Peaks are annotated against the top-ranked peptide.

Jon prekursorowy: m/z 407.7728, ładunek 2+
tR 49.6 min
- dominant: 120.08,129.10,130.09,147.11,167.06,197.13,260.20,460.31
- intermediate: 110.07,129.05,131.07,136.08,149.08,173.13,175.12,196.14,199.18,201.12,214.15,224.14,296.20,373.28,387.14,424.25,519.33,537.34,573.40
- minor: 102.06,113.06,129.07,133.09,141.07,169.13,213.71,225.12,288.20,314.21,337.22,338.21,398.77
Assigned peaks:
* 147.11 = y1
* 260.20 = y2
* 373.28 = y3
* 460.31 = y4
* 573.40 = y5
* 129.10 = y1-H2O
* 130.09 = y1-NH3
* 224.14 = b2-H2O
* 225.12 = b2-NH3
* 337.22 = b3-H2O
* 338.21 = b3-NH3
* 424.25 = b4-H2O
* 537.34 = b5-H2O
* 214.15 = a2
* 398.77 = p-H2O^2+
* 173.13 = internal-LS-CO
* 201.12 = internal-LS
* 296.20 = internal-LLS-H2O
* 314.21 = internal-LLS
Interpretation: QLLSIIK (98%)
Theoretical neutral mass: 813.5324 Da
Precursor error: -1.6 ppm
Bond coverage: 5 of 6
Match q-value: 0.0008
Observed mass: 813.531 Da
Order taken from the database: Q1-L2

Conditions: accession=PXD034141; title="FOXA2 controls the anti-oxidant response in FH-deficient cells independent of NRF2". The specimen is from Mus musculus. Sample details: strain: Fh1fl/fl cell line; material: cells; genotype: wild type (Fh1 floxed); time: 48 hours culture; extract: RIME immunoprecipitation, on-bead tryptic digest. Cleavage enzyme: trypsin. The peptide ions were fragmented by HCD; the mass spectrometer was Q Exactive HF.